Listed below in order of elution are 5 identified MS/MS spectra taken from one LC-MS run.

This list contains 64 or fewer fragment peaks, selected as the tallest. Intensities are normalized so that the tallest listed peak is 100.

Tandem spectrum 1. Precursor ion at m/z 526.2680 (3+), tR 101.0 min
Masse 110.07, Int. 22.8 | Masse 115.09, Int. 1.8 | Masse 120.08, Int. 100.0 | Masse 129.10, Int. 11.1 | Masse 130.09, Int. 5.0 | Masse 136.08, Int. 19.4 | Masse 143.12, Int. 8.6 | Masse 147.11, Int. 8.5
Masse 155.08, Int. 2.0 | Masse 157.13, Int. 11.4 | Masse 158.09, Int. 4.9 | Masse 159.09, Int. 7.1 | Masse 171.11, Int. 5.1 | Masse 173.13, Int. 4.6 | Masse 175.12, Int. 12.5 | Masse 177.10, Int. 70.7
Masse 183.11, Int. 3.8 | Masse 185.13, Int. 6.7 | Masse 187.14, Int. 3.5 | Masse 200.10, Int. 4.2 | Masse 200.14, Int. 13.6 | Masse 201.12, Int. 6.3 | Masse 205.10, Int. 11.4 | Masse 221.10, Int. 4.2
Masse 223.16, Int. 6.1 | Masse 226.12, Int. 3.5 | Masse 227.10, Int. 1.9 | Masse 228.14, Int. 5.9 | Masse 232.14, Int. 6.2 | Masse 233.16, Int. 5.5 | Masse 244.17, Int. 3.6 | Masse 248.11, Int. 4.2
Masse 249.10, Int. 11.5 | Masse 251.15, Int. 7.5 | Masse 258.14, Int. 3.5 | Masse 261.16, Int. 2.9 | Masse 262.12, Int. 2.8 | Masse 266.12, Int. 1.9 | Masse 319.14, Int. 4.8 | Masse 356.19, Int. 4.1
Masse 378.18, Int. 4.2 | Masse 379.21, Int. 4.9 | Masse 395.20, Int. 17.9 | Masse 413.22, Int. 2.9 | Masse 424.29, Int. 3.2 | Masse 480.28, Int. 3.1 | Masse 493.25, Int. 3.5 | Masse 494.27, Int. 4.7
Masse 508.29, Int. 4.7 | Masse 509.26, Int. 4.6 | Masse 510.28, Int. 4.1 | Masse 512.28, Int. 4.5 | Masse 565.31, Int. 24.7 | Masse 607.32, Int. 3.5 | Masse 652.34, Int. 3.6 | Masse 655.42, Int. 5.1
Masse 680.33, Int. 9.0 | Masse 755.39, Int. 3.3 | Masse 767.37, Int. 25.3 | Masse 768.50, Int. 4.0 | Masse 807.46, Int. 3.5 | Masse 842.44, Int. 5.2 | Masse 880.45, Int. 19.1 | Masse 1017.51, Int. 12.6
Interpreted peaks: y(1) +R at 175.12, y(2) +G at 232.14, y(3) +Y at 395.20, y(4) +L at 508.29, y(5) +G at 565.31, y(6) +D at 680.33, y(7) +S at 767.37, y(8) +L at 880.45, y(9) +H at 1017.51, y(9)^2+ at 509.26, b(2) +GF at 205.10, b(3) +N at 319.14, y(1)-17 at 158.09, y(3)-17 at 378.18, a(2) at 177.10, GL-28 internal at 143.12, GL internal at 171.11, LS-28 internal at 173.13, LS-18 internal at 183.11, NL-28 internal at 200.14, LS internal at 201.12, HL-28 internal at 223.16, NL internal at 228.14, HL internal at 251.15, FN internal at 262.12, QH internal at 266.12, NLQ internal at 356.19, LQH internal at 379.21, NLQH internal at 493.25, imm. H at 110.07, imm. F at 120.08, imm. Y at 136.08
Leading candidate: GFNLQHLSDGLYGR (99%)
Theoretical neutral mass: 1575.7794 Da | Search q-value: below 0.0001 | Observed mass: 1575.782 Da

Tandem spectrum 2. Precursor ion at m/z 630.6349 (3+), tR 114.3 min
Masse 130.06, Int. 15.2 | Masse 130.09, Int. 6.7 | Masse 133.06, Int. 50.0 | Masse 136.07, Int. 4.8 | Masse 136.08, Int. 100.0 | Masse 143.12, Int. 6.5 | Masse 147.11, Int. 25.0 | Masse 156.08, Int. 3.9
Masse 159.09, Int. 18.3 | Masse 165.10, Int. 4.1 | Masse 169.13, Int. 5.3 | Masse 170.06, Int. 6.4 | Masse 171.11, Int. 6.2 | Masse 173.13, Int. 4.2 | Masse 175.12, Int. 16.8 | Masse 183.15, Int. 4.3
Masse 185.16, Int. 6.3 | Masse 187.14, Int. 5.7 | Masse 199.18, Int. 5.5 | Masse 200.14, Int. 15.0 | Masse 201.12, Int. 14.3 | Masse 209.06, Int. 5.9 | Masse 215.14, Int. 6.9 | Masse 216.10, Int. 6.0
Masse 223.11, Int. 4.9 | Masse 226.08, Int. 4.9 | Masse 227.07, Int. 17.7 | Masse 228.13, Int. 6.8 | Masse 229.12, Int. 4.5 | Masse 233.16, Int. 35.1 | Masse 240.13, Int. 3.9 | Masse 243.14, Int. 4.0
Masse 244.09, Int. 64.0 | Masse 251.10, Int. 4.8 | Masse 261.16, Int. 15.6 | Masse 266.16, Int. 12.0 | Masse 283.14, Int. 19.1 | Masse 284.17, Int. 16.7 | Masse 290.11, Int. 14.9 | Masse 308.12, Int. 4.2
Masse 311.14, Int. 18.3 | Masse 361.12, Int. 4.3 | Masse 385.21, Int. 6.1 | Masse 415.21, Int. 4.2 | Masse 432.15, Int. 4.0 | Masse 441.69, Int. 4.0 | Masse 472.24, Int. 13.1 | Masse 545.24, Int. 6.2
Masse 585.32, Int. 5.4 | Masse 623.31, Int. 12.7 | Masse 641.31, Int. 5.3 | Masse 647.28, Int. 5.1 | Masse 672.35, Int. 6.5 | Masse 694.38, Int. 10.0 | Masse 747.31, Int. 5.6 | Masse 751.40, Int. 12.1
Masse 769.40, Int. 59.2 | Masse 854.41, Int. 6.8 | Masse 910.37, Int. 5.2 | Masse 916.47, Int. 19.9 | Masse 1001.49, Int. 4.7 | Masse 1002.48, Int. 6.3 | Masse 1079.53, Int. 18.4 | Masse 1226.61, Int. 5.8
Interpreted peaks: y(1) +K at 147.11, y(2) +H at 284.17, y(3) +M at 415.21, y(4) +G at 472.24, y(5) +L at 585.32, y(6) +S at 672.35, y(7) +P at 769.40, y(7)^2+ at 385.21, y(8) +F at 916.47, y(9) +Y at 1079.53, y(10) +F at 1226.61, b(2) +DQ at 244.09, y(1)-17 at 130.09, y(2)-18 at 266.16, y(7)-18 at 751.40, b(2)-18 at 226.08, b(2)-17 at 227.07, a(2) at 216.10, IG-28 internal at 143.12, IG internal at 171.11, SL-28 internal at 173.13, SL internal at 201.12, SY-28 internal at 223.11, SY internal at 251.10, YF-28 internal at 283.14, YF internal at 311.14, imm. Y at 136.08
Leading candidate: DQIGSYFYFPSLGMHK (99%)
Theoretical neutral mass: 1888.8818 Da | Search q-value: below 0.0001 | Observed mass: 1888.883 Da

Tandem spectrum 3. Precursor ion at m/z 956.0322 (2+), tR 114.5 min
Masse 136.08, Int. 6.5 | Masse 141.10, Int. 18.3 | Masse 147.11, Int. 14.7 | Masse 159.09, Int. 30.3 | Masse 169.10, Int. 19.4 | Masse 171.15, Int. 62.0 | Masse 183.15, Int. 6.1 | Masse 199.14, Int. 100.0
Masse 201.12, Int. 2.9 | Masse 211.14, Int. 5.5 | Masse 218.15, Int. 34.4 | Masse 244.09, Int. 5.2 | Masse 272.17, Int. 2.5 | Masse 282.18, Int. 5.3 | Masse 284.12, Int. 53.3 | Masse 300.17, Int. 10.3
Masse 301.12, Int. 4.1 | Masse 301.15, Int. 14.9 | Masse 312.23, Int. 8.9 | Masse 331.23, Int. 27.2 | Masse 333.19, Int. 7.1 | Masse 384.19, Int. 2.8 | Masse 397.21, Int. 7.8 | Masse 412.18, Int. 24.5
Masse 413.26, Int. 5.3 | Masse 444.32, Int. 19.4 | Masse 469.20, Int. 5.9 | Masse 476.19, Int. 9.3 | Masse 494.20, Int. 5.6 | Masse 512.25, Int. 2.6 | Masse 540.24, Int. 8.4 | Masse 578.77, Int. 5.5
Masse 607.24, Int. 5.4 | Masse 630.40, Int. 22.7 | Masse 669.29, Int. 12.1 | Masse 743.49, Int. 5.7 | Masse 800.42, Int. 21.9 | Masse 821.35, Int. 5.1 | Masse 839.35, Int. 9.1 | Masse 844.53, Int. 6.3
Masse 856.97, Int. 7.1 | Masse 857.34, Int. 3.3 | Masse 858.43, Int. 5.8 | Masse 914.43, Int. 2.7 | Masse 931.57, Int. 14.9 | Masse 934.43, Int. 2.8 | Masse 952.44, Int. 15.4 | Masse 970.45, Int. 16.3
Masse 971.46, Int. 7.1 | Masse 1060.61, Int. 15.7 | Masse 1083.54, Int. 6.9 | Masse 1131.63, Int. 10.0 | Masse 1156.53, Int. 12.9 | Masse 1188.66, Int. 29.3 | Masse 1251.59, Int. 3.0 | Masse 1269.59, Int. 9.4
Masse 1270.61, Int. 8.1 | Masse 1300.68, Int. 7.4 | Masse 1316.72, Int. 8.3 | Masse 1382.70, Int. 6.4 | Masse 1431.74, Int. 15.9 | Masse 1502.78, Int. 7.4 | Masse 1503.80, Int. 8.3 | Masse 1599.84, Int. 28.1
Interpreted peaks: y(1) +K at 147.11, y(2) +A at 218.15, y(3) +I at 331.23, y(4) +L at 444.32, y(5) +W at 630.40, y(6) +I at 743.49, y(7) +T at 844.53, y(8) +S at 931.57, y(9) +E at 1060.61, y(10) +A at 1131.63, y(11) +G at 1188.66, y(12) +Q at 1316.72, y(13) +D at 1431.74, y(14) +A at 1502.78, y(15) +P at 1599.84, y(15)^2+ at 800.42, y(16)^2+ +L at 856.97, b(2) +VV at 199.14, b(3) +L at 312.23, y(2)-17 at 201.12, a(2) at 171.15, PA-28 internal at 141.10, PA internal at 169.10, LP-28 internal at 183.15, LP internal at 211.14, DQ internal at 244.09, IW-28 internal at 272.17, LPA internal at 282.18, PAD internal at 284.12, IW internal at 300.17, DQG internal at 301.12, LPAD internal at 397.21, PADQ internal at 412.18, IWL internal at 413.26, PADQG internal at 469.20, PADQGA internal at 540.24, imm. W at 159.09
Leading candidate: VVLPADQGAESTIWLIAK (99%)
Theoretical neutral mass: 1910.0513 Da | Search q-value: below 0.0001 | Protein: Lipoxygenase (LOX9, I1KH67) | Protein's organism: Glycine max | Observed mass: 1910.050 Da

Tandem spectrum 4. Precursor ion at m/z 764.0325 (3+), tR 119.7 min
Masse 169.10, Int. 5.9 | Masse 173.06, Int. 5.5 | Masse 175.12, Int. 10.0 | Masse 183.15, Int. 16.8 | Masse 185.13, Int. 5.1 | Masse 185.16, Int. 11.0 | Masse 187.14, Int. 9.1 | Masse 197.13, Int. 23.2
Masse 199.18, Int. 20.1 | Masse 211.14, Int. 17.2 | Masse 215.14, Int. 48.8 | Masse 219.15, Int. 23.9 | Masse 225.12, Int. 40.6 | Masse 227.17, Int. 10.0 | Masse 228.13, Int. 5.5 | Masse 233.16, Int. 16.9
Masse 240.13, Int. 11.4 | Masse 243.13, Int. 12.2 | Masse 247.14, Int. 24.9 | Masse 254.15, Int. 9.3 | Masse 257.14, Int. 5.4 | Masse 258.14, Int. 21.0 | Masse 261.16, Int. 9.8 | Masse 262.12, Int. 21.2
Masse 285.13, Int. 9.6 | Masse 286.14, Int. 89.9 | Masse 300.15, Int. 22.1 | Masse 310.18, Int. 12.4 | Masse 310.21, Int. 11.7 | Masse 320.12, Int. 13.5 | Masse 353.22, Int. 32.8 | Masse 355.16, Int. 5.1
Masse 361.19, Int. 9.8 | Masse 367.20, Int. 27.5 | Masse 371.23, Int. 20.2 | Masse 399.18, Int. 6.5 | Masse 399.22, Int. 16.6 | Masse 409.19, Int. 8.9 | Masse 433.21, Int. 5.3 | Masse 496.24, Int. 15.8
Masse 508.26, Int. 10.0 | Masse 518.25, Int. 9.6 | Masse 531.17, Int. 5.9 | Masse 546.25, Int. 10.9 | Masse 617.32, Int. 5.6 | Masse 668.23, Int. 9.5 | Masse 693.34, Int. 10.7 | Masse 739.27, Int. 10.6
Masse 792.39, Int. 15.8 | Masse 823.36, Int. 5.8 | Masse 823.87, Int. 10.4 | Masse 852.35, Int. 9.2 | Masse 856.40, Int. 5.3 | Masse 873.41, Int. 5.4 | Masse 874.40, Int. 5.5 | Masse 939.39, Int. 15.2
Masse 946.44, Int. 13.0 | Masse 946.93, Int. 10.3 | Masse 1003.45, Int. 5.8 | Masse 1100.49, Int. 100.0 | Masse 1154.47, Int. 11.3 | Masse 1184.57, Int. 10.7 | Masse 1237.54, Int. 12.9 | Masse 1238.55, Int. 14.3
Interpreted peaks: y(2) +YK at 310.18, y(3) +G at 367.20, y(4) +E at 496.24, y(7) +NTY at 874.40, y(8) +E at 1003.45, y(9) +P at 1100.49, y(10) +H at 1237.54, y(13)^2+ +FNF at 823.36, y(15)^2+ +FV at 946.44, b(2) +GD at 173.06, b(3) +L at 286.14, b(4) +I at 399.22, a(3) at 258.14, a(4) at 371.23, VFN internal at 361.19, NFH internal at 399.18, FVFN internal at 508.26, FNFH internal at 546.25, y(13)^2+ isotope at 823.87, y(10) isotope at 1238.55
Leading candidate: GDLIFVFNFHPENTYEGYK (99%)
Theoretical neutral mass: 2289.0742 Da | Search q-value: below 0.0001 | Observed mass: 2289.076 Da

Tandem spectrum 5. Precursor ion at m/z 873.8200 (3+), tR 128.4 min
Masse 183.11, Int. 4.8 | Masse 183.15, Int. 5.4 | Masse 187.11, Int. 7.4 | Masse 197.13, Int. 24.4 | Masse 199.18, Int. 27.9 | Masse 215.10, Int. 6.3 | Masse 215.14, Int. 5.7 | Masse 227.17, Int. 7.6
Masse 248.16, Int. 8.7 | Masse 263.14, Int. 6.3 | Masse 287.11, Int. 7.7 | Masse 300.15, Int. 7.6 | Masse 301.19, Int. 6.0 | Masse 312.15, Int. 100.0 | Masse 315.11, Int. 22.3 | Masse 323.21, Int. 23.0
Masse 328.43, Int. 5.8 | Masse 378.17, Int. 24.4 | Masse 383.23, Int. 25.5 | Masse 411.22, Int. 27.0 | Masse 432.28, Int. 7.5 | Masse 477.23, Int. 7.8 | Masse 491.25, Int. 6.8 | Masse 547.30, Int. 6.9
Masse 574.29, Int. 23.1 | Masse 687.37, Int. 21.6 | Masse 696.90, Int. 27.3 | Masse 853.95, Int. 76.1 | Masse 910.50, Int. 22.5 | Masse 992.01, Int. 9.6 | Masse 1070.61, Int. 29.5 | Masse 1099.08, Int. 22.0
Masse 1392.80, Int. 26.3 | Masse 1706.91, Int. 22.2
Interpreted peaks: y(2) +TK at 248.16, y(4) +AI at 432.28, y(5) +D at 547.30, y(10) at 1070.61, y(13) +PPK at 1392.80, y(13)^2+ at 696.90, y(16) +PGC[Carbamidomethyl] at 1706.91, y(16)^2+ at 853.95, y(17)^2+ +L at 910.50, y(20)^2+ +DVY at 1099.08, b(2) +LI at 227.17, a(2) at 199.18, VD-28 internal at 187.11, PV internal at 197.13, VD internal at 215.10, IT internal at 215.14, VY internal at 263.14, IDA internal at 300.15, PVD internal at 312.15, PGC[Carbamidomethyl] internal at 315.11, PPK internal at 323.21, DVY internal at 378.17, PVDV internal at 411.22, VDVY internal at 477.23, DVYL internal at 491.25, PVDVY internal at 574.29, PVDVYL internal at 687.37
Leading candidate: LIPVDVYLPGC[Carbamidomethyl]PPKPEAIIDAITK (90%)
Theoretical neutral mass: 2618.4393 Da | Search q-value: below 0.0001 | Observed mass: 2618.438 Da

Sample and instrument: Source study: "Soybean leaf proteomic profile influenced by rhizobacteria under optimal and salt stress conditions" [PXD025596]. The biological material was derived from Glycine max. Leaf protein extracted with a plant total protein kit after methanol/acetone washes, tryptic digestion, shotgun LC-MS/MS on Orbitrap, Mascot search against soybean RefSeq. The sample: material: leaf; setting: growth chamber, vermiculite; time: 28 days after planting. Proteolytic enzyme: trypsin. Instrument = Q Exactive HF.